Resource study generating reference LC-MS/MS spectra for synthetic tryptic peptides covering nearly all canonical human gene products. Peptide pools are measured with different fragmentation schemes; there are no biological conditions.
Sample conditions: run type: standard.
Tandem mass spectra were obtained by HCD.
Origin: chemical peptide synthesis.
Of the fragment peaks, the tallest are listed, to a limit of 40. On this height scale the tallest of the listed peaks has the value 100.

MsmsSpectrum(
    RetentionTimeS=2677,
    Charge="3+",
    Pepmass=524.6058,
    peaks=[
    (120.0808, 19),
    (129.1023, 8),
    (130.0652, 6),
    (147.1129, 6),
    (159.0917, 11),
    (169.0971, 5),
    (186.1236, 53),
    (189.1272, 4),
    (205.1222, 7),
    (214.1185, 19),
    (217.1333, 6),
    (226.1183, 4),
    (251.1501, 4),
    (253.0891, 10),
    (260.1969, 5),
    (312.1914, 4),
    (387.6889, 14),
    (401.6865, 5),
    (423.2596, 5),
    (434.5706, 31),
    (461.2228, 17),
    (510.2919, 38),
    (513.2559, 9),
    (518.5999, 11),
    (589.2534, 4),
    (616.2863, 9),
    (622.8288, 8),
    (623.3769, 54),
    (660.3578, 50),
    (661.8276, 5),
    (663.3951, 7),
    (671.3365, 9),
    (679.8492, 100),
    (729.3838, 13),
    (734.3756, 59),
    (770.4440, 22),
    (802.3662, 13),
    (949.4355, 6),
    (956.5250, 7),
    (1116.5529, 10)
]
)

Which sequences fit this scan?
NVNKC[+57.0215]WFLSYIK (0.99)

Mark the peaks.
120.0808: Imm-F
129.1023: y1-H2O
147.1129: y1
159.0917: Imm-W
186.1236: a2
214.1185: b2
260.1969: y2
312.1914: y5^2+
401.6865: b6^2+
423.2596: y3
510.2919: y4
518.5999: parent-H2O^3+
589.2534: internal NKC[+57.0215]W
616.2863: b5
622.8288: y9^2+
623.3769: y5
671.3365: y10-NH3^2+
679.8492: y10^2+
729.3838: y11^2+
770.4440: y6
802.3662: b6
949.4355: b7
956.5250: y7
1116.5529: y8

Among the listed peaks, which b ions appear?
b2, b5, b6 and b7.

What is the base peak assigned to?
Ion: y10^2+. m/z: 679.8492. Corresponds to the last 10 residues (NKCWFLSYIK), charge 2+.